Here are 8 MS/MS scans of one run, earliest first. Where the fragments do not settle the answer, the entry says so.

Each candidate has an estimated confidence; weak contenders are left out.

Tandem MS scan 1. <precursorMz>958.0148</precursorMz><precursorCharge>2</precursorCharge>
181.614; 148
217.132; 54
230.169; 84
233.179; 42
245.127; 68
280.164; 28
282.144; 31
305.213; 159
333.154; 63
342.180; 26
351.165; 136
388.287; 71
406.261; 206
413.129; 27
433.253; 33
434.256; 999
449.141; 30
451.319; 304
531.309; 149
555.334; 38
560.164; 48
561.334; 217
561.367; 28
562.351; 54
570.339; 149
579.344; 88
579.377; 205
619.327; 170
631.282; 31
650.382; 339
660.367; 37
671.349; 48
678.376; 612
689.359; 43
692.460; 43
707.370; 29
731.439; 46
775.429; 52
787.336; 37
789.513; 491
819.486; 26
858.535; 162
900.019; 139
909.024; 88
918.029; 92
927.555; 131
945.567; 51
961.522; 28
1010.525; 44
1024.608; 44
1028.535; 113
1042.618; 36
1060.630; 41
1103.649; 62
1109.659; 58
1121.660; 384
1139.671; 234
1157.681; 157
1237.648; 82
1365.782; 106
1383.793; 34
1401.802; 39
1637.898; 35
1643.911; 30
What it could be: {"[+304.2071]-EPFPPSS[+79.9663]PLQK[+304.2071]": "high"}
Modifications: a TMTpro tag on the N-terminus, phosphorylation on S7 and a TMTpro tag on K11 | Chemical formula: C73[13C]14H138N15[15N]4O26P | From protein: Triple functional domain protein (TRIO, O75962) | Neutral mass: 1914.015 Da
Annotated peaks: 451.319 (y1+ +K[+304.2071]); 579.377 (y2+ +Q); 692.460 (y3+ +L); 789.513 (y4+ +P); 1237.648 (y8+); 619.327 (y8++); 434.256 (b1+ +[+304.2071]-E); 531.309 (b2+ +P); 678.376 (b3+ +F); 775.429 (b4+ +P); 561.367 (y2-H2O+); 562.351 (y2-NH3+); 858.535 (y5-H3PO4+); 945.567 (y6-H3PO4+); 1042.618 (y7-H3PO4+); 1139.671 (y8-H3PO4+); 570.339 (y8-H3PO4++); 1383.793 (y10-H3PO4+); 660.367 (b3-H2O+); 1028.535 (b7-H3PO4+); 406.261 (a1+); 650.382 (a3+); 909.024 (parent-H3PO4++); 217.132 (int. PF-CO); 245.127 (int. PF); 282.144 (int. PPS); 342.180 (int. PFP); 449.141 (int. PPSS[+79.9663]); 305.213 (intact tag)

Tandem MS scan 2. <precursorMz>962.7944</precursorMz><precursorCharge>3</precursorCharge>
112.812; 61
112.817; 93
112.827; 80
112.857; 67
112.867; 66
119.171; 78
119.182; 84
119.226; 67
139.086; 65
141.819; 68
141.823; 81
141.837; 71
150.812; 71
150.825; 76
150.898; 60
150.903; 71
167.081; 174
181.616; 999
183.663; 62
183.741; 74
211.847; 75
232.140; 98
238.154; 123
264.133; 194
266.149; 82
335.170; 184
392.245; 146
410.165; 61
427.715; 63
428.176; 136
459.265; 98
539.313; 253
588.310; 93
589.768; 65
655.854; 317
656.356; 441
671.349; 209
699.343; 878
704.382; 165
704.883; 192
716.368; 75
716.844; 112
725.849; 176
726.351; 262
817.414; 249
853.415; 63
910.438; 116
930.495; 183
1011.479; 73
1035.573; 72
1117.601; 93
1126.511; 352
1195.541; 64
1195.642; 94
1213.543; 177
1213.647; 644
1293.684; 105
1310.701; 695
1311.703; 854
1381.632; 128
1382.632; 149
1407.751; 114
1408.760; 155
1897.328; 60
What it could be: {"[+304.2071]-SFC[+57.0215]PGGTDSVS[+79.9663]PPPSVITQENLGR": "very high"}
Modifications: a TMTpro tag on the N-terminus, carbamidomethylation on C3 and phosphorylation on S11 | Chemical formula: C114[13C]7H194N31[15N]2O44PS | From protein: (E3-independent) E2 ubiquitin-conjugating enzyme (UBE2O, Q9C0C9) | Neutral mass: 2885.361 Da
Annotated peaks: 232.140 (y2+ +GR); 459.265 (y4+ +NL); 588.310 (y5+ +E); 716.368 (y6+ +Q); 817.414 (y7+ +T); 930.495 (y8+ +I); 1213.647 (y11+ +PSV); 1310.701 (y12+ +P); 655.854 (y12++); 1407.751 (y13+ +P); 704.382 (y13++); 392.245 (b1+ +[+304.2071]-S); 539.313 (b2+ +F); 699.343 (b3+ +C[+57.0215]); 853.415 (b5+ +PG); 910.438 (b6+ +G); 1011.479 (b7+ +T); 1126.511 (b8+ +D); 1213.543 (b9+ +S); 1195.642 (y11-H2O+); 1293.684 (y12-NH3+); 1195.541 (b9-H2O+); 1381.632 (b11-H3PO4+); 671.349 (a3+); 428.176 (int. PGGTD); 656.356 (y12++ 13C); 704.883 (y13++ 13C); 1311.703 (y12+ 13C); 1382.632 (b11-H3PO4+ 13C); 1408.760 (y13+ 13C)

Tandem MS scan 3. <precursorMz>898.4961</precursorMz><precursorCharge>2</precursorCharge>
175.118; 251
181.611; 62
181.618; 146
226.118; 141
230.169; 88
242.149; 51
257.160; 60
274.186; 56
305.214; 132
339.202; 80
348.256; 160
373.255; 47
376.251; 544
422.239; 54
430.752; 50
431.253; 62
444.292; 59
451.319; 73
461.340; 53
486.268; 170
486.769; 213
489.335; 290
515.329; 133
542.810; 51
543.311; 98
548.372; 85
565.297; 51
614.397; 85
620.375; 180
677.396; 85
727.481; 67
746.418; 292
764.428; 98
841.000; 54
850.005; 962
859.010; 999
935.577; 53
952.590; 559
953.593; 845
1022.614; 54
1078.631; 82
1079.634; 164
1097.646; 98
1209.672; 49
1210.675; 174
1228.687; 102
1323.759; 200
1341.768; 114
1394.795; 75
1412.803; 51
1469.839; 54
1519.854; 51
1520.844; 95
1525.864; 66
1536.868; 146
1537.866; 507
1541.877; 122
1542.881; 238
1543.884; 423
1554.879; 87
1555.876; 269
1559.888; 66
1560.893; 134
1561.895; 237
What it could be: {"[+304.2071]-ALMGS[+79.9663]PQLVAAVVR": "very high"}
Modifications: a TMTpro tag on the N-terminus and phosphorylation on S5 | Chemical formula: C70[13C]7H136N19[15N]2O23PS | From protein: Junction plakoglobin (JUP, P14923) | Neutral mass: 1794.978 Da
Annotated peaks: 175.118 (y1+ +R); 274.186 (y2+ +V); 373.255 (y3+ +V); 444.292 (y4+ +A); 515.329 (y5+ +A); 614.397 (y6+ +V); 727.481 (y7+ +L); 952.590 (y9+ +PQ); 376.251 (b1+ +[+304.2071]-A); 489.335 (b2+ +L); 620.375 (b3+ +M); 677.396 (b4+ +G); 257.160 (y2-NH3+); 1078.631 (y11-H3PO4+); 1209.672 (y12-H3PO4+); 746.418 (b5-H3PO4+); 348.256 (a1+); 461.340 (a2+); 242.149 (int. VAA); 339.202 (int. PQL); 305.214 (intact tag)

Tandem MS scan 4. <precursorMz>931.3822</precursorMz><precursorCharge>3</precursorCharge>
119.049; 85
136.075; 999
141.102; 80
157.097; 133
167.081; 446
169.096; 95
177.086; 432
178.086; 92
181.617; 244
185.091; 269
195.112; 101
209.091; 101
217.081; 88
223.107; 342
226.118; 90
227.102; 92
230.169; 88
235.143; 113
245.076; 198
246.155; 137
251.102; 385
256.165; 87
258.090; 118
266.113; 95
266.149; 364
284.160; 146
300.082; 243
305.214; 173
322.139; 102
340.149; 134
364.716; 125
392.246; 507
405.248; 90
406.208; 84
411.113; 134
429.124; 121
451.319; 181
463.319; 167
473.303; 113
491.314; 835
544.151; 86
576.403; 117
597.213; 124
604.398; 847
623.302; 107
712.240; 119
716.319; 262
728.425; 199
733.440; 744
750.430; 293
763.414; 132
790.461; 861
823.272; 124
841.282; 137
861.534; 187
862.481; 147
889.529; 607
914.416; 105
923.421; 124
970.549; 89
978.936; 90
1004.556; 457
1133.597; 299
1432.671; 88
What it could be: {"[+304.2071]-SVIEGVDEDS[+79.9663]DIS[+79.9663]DDEPSVYSA": "moderate", "[+304.2071]-SVIEGVDEDS[+79.9663]DISDDEPS[+79.9663]VYSA": "very low", "[+304.2071]-SVIEGVDEDSDIS[+79.9663]DDEPS[+79.9663]VYSA": "very low"}
From protein: Lysosomal cobalamin transport escort protein LMBD1 (LMBRD1, Q9NUN5) | Neutral mass: 2791.125 Da
Annotated peaks, assuming the first: 177.086 (y2+ +SA); 340.149 (y3+ +Y); 623.302 (y6+ +PSV); 392.246 (b1+ +[+304.2071]-S); 491.314 (b2+ +V); 604.398 (b3+ +I); 733.440 (b4+ +E); 790.461 (b5+ +G); 889.529 (b6+ +V); 1004.556 (b7+ +D); 1133.597 (b8+ +E); 322.139 (y3-H2O+); 473.303 (b2-H2O+); 1432.671 (b11-H3PO4+); 463.319 (a2+); 576.403 (a3+); 861.534 (a6+); 157.097 (int. GV); 167.081 (int. PS-H2O); 185.091 (int. PS); 209.091 (int. EP-H2O); 217.081 (int. DE-CO); 223.107 (int. YS-CO); 227.102 (int. EP); 245.076 (int. DE); 251.102 (int. YS); 266.149 (int. PSV-H2O); 284.160 (int. PSV); 136.075 (imm. Y); 305.214 (intact tag)

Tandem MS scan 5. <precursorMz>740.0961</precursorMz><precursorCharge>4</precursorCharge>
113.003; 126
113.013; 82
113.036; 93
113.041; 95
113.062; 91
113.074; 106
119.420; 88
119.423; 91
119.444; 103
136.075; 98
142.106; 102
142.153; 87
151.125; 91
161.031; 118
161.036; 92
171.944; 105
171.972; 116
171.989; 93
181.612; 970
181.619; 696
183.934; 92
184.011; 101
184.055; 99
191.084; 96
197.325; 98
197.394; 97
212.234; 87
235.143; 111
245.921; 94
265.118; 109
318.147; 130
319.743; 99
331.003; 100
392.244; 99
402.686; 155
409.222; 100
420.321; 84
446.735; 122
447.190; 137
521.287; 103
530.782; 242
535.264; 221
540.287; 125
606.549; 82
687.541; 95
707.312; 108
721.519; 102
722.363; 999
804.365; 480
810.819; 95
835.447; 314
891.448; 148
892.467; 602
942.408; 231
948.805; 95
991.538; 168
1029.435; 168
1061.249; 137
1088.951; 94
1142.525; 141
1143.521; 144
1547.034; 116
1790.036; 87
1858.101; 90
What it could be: {"[+304.2071]-SESGGLGVS[+79.9663]MVEYVLSSSPGDSC[+57.0215]LR": "very low", "[+304.2071]-SESGGLGVSMVEYVLSSS[+79.9663]PGDSC[+57.0215]LR": "very low", "[+304.2071]-SESGGLGVSMVEY[+79.9663]VLSSSPGDSC[+57.0215]LR": "very low", "[+304.2071]-SESGGLGVSMVEYVLS[+79.9663]SSPGDSC[+57.0215]LR": "very low"}
Neutral mass: 2956.355 Da
Annotated peaks, assuming the first: 535.264 (y4+); 707.312 (y6+ +GD); 804.365 (y7+ +P); 402.686 (y7++); 392.244 (b1+ +[+304.2071]-S); 521.287 (b2+ +E); 722.363 (b5+ +SGG); 835.447 (b6+ +L); 892.467 (b7+ +G); 991.538 (b8+ +V); 136.075 (imm. Y)

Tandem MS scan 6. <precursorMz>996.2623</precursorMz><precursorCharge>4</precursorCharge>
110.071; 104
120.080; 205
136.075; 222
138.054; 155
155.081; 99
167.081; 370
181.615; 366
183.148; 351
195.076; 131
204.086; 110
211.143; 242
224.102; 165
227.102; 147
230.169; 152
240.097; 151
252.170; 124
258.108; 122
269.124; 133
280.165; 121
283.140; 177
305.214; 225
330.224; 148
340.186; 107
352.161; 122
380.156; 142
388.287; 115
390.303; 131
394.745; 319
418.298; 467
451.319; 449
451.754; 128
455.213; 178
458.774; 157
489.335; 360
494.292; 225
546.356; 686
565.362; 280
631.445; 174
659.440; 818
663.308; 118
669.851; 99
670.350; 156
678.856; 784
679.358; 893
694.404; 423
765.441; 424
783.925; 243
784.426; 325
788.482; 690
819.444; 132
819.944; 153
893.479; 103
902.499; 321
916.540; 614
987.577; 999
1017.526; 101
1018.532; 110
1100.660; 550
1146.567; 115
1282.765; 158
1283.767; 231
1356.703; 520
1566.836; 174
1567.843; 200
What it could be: {"[+304.2071]-LAGLEQAILS[+79.9663]PGQNSGNYFAPIPLEDHAENK[+304.2071]": "high", "[+304.2071]-LAGLEQAILSPGQNS[+79.9663]GNYFAPIPLEDHAENK[+304.2071]": "very low"}
Modifications: a TMTpro tag on the N-terminus, phosphorylation on S10 and a TMTpro tag on K31 | Chemical formula: C162[13C]14H276N41[15N]4O57P | From protein: Eukaryotic translation initiation factor 4E transporter (EIF4ENIF1, Q9NRA8) | Neutral mass: 3981.020 Da
Annotated peaks, assuming the first: 451.319 (y1+ +K[+304.2071]); 565.362 (y2+ +N); 694.404 (y3+ +E); 765.441 (y4+ +A); 902.499 (y5+ +H); 451.754 (y5++); 1017.526 (y6+ +D); 1146.567 (y7+ +E); 1356.703 (y9+ +PL); 678.856 (y9++); 1566.836 (y11+ +PI); 783.925 (y11++); 819.444 (y12++ +A); 418.298 (b1+ +[+304.2071]-L); 489.335 (b2+ +A); 546.356 (b3+ +G); 659.440 (b4+ +L); 788.482 (b5+ +E); 916.540 (b6+ +Q); 987.577 (b7+ +A); 1100.660 (b8+ +I); 669.851 (y9-H2O++); 670.350 (y9-NH3++); 1282.765 (b10-H3PO4+); 390.303 (a1+); 631.445 (a4+); 155.081 (int. PG); 183.148 (int. PI-CO); 211.143 (int. PI); 240.097 (int. EQ-H2O); 258.108 (int. EQ); 283.140 (int. PGQ); 340.186 (int. PLE); 455.213 (int. PLED); 663.308 (int. PLEDHA); 110.071 (imm. H); 120.080 (imm. F); 136.075 (imm. Y); 305.214 (intact tag); 679.358 (y9++ 13C); 784.426 (y11++ 13C); 819.944 (y12++ 13C); 1018.532 (y6+ 13C); 1283.767 (b10-H3PO4+ 13C); 1567.843 (y11+ 13C)

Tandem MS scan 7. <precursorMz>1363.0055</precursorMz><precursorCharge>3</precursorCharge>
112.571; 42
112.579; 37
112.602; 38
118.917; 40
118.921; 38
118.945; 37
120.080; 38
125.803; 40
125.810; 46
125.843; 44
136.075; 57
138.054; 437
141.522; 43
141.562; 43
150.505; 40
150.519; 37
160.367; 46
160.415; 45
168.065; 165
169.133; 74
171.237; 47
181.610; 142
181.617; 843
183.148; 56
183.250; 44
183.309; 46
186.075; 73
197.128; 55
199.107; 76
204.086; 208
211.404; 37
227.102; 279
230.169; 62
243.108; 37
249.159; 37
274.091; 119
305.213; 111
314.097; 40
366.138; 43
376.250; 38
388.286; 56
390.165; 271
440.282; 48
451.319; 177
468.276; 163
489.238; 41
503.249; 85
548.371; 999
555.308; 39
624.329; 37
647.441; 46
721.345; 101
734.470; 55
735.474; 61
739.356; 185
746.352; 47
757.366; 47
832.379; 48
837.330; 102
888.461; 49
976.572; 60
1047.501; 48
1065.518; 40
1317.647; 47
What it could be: {"[+304.2071]-YSS[+79.9663]DPTGALTEDSIDDTFLPVPEYINQSVPK[+304.2071]": "low", "[+304.2071]-YSSDPT[+79.9663]GALTEDSIDDTFLPVPEYINQSVPK[+304.2071]": "very low", "[+304.2071]-YSSDPTGALTEDS[+79.9663]IDDTFLPVPEYINQSVPK[+304.2071]": "very low", "[+304.2071]-YSSDPTGALT[+79.9663]EDSIDDTFLPVPEYINQSVPK[+304.2071]": "very low"}
Neutral mass: 4085.995 Da
Annotated peaks, assuming the first: 451.319 (y1+ +K[+304.2071]); 548.371 (y2+ +P); 647.441 (y3+ +V); 734.470 (y4+ +S); 976.572 (y6+ +NQ); 468.276 (b1+ +[+304.2071]-Y); 555.308 (b2+ +S); 837.330 (b4+ +S[+79.9663]D); 624.329 (b3-H3PO4+); 739.356 (b4-H3PO4+); 1065.518 (b8-H3PO4+); 440.282 (a1+); 390.165 (int. PEY); 503.249 (int. PEYI); 120.080 (imm. F); 136.075 (imm. Y); 305.213 (intact tag)

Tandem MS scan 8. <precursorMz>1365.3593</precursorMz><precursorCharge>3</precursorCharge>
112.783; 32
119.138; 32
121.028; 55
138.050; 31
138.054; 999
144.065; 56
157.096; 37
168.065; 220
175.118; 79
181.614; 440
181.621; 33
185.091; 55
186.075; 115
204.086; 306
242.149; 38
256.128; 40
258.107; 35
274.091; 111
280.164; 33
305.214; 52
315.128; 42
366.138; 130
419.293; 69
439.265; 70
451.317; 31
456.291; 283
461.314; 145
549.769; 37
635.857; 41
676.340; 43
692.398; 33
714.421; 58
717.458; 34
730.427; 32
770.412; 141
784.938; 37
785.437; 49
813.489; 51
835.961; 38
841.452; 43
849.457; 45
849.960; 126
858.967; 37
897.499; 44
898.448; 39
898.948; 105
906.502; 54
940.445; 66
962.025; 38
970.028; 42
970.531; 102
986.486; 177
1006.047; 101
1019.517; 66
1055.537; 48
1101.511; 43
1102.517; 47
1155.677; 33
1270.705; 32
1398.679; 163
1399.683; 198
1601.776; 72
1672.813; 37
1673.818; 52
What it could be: {"[+304.2071]-RPSSVGELAS[+79.9663]LGQELQAITTATTPSLDSEGQEPALR": "very low", "[+304.2071]-RPSS[+79.9663]VGELASLGQELQAITTATTPSLDSEGQEPALR": "very low", "[+304.2071]-RPS[+79.9663]SVGELASLGQELQAITTATTPSLDSEGQEPALR": "very low"}
From protein: WD repeat-containing protein 62 (WDR62, O43379) | Neutral mass: 4093.056 Da
Annotated peaks, assuming the first: 175.118 (y1+ +R); 456.291 (y4+ +PAL); 770.412 (y7+ +GQE); 986.486 (y9+ +SE); 1101.511 (y10+ +D); 1398.679 (y13+ +PSL); 461.314 (b1+ +[+304.2071]-R); 898.448 (b14++); 439.265 (y4-NH3+); 1672.813 (y32-H2O++); 714.421 (b4-H2O+); 813.489 (b5-H2O+); 1270.705 (b10-H3PO4+); 635.857 (b10-H3PO4++); 692.398 (b11-H3PO4++); 784.938 (b13-H3PO4++); 849.457 (b14-H3PO4++); 970.028 (b16-H3PO4++); 315.128 (int. GQE); 305.214 (intact tag); 785.437 (b13-H3PO4++ 13C); 1102.517 (y10+ 13C); 1399.683 (y13+ 13C)

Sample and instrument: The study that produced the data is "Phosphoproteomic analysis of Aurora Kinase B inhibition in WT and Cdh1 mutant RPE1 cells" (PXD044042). The sample is from Homo sapiens. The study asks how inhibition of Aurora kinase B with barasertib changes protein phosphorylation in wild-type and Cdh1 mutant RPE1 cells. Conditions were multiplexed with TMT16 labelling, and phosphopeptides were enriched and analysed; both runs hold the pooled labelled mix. Conditions of this sample: strain: RPE1; material: cells; tmt mix: wild type and Cdh1 mutant, barasertib and untreated. Proteins were proteolysed with trypsin. The spectra come from Orbitrap Eclipse, and fragmentation was by HCD.